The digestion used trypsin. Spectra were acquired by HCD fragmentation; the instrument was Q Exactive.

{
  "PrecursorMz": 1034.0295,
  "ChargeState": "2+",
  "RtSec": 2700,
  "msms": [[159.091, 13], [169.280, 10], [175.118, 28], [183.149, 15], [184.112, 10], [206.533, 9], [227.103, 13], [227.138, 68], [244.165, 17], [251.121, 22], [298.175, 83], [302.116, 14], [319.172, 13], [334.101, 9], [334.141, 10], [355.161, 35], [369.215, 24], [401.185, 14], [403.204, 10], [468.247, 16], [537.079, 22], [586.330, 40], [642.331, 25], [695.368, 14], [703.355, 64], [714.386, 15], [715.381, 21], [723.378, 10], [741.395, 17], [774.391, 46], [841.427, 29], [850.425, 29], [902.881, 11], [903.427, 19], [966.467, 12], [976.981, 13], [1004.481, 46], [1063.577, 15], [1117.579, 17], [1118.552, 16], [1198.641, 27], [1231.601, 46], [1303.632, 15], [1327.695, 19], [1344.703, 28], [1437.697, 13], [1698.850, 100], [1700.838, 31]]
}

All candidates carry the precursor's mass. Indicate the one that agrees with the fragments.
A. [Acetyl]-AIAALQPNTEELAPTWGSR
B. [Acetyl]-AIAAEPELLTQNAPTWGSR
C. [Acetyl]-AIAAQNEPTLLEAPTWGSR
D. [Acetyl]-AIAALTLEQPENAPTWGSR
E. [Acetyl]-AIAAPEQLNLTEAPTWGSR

Option E. A count of matched b and y ions gives 8 for A, 8 for B, 10 for C, 8 for D and 15 for E.

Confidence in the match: 0.99
Marked peaks: W immonium = 159.09, y1 = 175.12, int. PE = 227.10, b2 = 227.14, b3 = 298.18, y3 = 319.17, int. PEQ = 355.16, b4 = 369.22, int. PEQL = 468.25, y6 = 703.36, b7 = 723.38, y7 = 774.39, y15-17^2 = 841.43, y8 = 903.43, y9 = 1004.48, b10 = 1063.58, y10 = 1117.58, y11 = 1231.60, y12 = 1344.70, y15 = 1698.85